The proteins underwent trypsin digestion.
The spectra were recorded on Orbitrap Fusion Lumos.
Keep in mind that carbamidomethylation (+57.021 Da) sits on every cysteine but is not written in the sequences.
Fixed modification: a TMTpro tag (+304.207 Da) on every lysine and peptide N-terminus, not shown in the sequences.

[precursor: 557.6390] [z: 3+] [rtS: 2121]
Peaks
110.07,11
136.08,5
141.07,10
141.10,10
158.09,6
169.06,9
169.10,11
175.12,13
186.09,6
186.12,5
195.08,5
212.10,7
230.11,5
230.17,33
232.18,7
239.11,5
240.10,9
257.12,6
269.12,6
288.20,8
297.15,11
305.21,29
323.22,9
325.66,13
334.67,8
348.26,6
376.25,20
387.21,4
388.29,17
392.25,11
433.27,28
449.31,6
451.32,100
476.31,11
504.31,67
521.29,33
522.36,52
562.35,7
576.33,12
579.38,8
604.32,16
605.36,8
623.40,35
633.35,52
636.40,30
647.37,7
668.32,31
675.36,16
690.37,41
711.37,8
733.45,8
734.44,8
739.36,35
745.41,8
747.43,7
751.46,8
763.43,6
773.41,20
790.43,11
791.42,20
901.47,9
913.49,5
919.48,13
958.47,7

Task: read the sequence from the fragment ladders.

Since the precursor at m/z 557.6390 has charge 3+, its neutral mass is 1669.895 Da.

y series, read from the C-terminus, beginning at water plus a proton (19.018):
y1 451.32: +432.30 = K(+304.21)
y2 579.38: +128.06 = Q
y3 636.40: +57.02 = G
Last y ion to MH+: 1034.50 = a gap that this step does not resolve

b series from the N-terminal end, starting value H+ (1.007):
b1 392.25: +391.24 = S with the terminal +304.21
b2 521.29: +129.04 = E
b3 668.32: +147.03 = M(+15.99)
b4 739.36: +71.04 = A

b 739.36 plus y 636.40 differs from the neutral mass plus two protons by 296.15 = a gap that this step does not resolve

These steps get as far as SEM[+15.9949]A(296.15 Da)GQK, leaving the gaps open.

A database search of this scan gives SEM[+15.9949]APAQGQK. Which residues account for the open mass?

296.15: PAQ, 296.148 by calculation
The peptide's calculated mass is 1669.895 Da.

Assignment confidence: almost certain
Peaks accounted for:
m/z 257.12: int. AQG
m/z 297.15: int. PAQ
m/z 305.21: cleaved tag
m/z 392.25: b1
m/z 451.32: y1
m/z 521.29: b2
m/z 562.35: y2-NH3
m/z 579.38: y2
m/z 604.32: b3-CH4SO
m/z 636.40: y3
m/z 668.32: b3
m/z 675.36: b4-CH4SO
m/z 711.37: a4
m/z 739.36: b4
m/z 747.43: y4-NH3
Probable second peptide in the scan: AGAEGTQQTAK (3+), giving b2 433.27, b3 504.31, y2 522.36, y3 623.40, b4 633.35, b5 690.37, y4 751.46, b6 791.42, b7 919.48